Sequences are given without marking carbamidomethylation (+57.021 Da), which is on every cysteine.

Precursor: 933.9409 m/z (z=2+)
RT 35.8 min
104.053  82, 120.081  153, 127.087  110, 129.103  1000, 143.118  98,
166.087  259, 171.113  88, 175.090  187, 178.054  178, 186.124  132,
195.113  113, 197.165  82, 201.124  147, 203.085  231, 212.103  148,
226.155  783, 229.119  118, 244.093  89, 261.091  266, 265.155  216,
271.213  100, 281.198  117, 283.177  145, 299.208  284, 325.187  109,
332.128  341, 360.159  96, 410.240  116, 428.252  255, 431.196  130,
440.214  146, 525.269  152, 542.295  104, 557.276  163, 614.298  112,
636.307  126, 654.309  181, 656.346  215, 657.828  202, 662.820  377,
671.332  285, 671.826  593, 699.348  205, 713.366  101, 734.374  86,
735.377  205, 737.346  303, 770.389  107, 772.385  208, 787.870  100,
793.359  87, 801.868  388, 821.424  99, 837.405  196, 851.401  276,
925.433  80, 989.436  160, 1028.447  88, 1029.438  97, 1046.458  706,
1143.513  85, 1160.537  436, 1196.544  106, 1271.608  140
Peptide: KGIENETCGGPKAMEVF
Reliability: 0.99
Modifications: only the fixed ones
Calculated monoisotopic mass: 1865.8652 Da
Bonds covered: 14 of 16
Fragment annotation: 166.09 [y1], 265.16 [y2], 821.42 [y7], 1196.54 [y11], 186.12 [b2], 299.21 [b3], 428.25 [b4], 542.30 [b5], 671.33 [b6], 772.39 [b7], 989.44 [b9], 1046.46 [b10], 1143.51 [b11], 1271.61 [b12], 636.31 [b12 2+], 671.83 [b13 2+], 737.35 [b14 2+], 801.87 [b15 2+], 851.40 [b16 2+], 281.20 [b3-H2O], 410.24 [b4-H2O], 525.27 [b5-NH3], 654.31 [b6-NH3], 1028.45 [b10-H2O], 1029.44 [b10-NH3], 662.82 [b13-H2O 2+], 793.36 [b15-NH3 2+], 271.21 [a3], 925.43 [prec-NH3 2+], 143.12 [int GI-CO], 171.11 [int GI], 175.09 [int AM-CO], 201.12 [int EV-CO], 203.09 [int AM], 212.10 [int GGP], 226.16 [int PK], 229.12 [int EV], 244.09 [int EN], 261.09 [int ME], 283.18 [int GPK], 332.13 [int AME], 360.16 [int MEV], 431.20 [int AMEV], 557.28 [int PKAME], 656.35 [int PKAMEV], 104.05 [imm(M)], 120.08 [imm(F)]

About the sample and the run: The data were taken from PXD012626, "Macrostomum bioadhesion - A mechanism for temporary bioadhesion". The material is from Macrostomum lignano. Sample conditions: strain: DV1; material: tail tissue; extract: deglycosylated. The proteins underwent Lys-N digestion. MS instrument: Q Exactive | fragmentation: HCD.